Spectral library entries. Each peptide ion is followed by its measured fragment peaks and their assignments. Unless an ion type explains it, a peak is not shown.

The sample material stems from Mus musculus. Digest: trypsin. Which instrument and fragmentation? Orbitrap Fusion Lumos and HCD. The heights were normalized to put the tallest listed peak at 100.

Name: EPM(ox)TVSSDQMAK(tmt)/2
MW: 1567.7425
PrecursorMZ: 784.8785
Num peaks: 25
199.108 3 a2
203.085 4 internal-MA
209.092 4 b2-18
221.095 7 internal-M(ox)T-28
230.170 12 cleaved tag
231.080 23 internal-M(ox)T-18
245.095 4 internal-PM(ox)
249.090 8 internal-M(ox)T
310.140 3 b3-64
356.128 29 b3-18
376.276 25 y1
447.313 29 y2
457.176 12 b4-18
578.354 20 y3
688.402 3 y4-18
689.386 11 y4-17
706.412 27 y4
821.439 17 y5
908.471 27 y6
977.492 7 y7-18
978.477 3 y7-17
995.502 100 y7
1094.571 16 y8
1195.618 12 y9
1278.655 4 y10-64
Posterior probability: 0.99

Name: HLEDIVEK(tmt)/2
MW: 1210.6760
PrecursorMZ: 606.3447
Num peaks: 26
215.139 3 internal-LE-28
223.155 100 a2
230.170 30 cleaved tag
243.134 4 internal-LE
245.077 5 internal-ED
251.150 84 b2
358.161 17 internal-LED
362.183 38 b3-18
376.276 47 y1
380.193 6 b3
477.210 3 b4-18
487.308 5 y2-18
495.220 31 b4
505.319 51 y2
580.309 11 a5
597.341 6 parent-18(2+)
604.387 61 y3
608.304 9 b5
679.378 2 a6
707.372 3 b6
717.471 43 y4
832.498 41 y5
943.530 16 y6-18
961.540 96 y6
1056.613 2 y7-18
1074.625 43 y7
Posterior probability: 0.99